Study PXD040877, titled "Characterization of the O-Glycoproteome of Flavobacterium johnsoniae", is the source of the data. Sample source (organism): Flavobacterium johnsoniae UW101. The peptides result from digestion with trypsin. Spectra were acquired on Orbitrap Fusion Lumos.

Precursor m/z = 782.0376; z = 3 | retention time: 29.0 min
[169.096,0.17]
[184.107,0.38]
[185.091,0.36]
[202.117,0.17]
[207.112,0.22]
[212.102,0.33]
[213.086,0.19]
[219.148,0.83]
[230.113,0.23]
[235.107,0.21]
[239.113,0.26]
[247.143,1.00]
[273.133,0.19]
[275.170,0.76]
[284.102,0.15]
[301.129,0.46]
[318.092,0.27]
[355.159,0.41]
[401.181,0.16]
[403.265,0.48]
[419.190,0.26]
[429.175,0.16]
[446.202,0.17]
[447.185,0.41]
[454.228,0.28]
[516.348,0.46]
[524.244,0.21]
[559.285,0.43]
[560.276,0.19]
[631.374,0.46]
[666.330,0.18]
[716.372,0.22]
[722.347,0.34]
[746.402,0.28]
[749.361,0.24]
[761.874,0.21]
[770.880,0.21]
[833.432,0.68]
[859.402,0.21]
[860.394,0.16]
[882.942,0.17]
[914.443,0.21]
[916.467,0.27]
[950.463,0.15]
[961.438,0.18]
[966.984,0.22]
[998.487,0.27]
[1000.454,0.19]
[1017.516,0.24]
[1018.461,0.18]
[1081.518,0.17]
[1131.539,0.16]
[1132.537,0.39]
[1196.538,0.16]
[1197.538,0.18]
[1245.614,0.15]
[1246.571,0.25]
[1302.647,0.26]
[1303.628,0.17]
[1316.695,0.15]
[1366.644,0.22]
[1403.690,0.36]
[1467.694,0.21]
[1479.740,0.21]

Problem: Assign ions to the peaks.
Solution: [(275.170, "y3"), (833.432, "y8"), (403.265, "y4"), (516.348, "y5"), (631.374, "y6"), (301.129, "int(YH)"), (559.285, "b5-H2O"), (447.185, "b4-NH3"), (1132.537, "y11-CH4SO"), (1403.690, "y14-CH4SO"), (722.347, "b6-H2O"), (212.102, "b2-H2O"), (746.402, "y7"), (318.092, "int(SDD)"), (916.467, "y9-CH4SO"), (1302.647, "y13-CH4SO"), (239.113, "int(HT)"), (1246.571, "b11-NH3"), (1017.516, "y10-CH4SO"), (230.113, "b2"), (1366.644, "y13"), (207.112, "int(SF-CO)"), (1467.694, "y14"), (235.107, "int(SF)"), (859.402, "b7-H2O"), (273.133, "int(YH-CO)"), (213.086, "b2-NH3"), (1018.461, "b9-NH3"), (1197.538, "y11 isotope"), (961.438, "b8-NH3"), (202.117, "a2"), (1081.518, "y10"), (446.202, "b4-H2O"), (860.394, "b7-NH3"), (1196.538, "y11"), (1131.539, "b10-NH3")]

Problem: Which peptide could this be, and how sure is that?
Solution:
#1 QTSFLYHTGLDTM[+15.9949]SDDLKGAK [0.99]

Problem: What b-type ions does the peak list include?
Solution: b2.

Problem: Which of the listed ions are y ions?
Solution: y3, y4, y5, y6, y7, y8, y10, y11, y13 and y14.

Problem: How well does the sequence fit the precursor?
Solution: A theoretical m/z of 782.0424 puts the error at -6.1 ppm.

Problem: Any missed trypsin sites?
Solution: 1, after K18.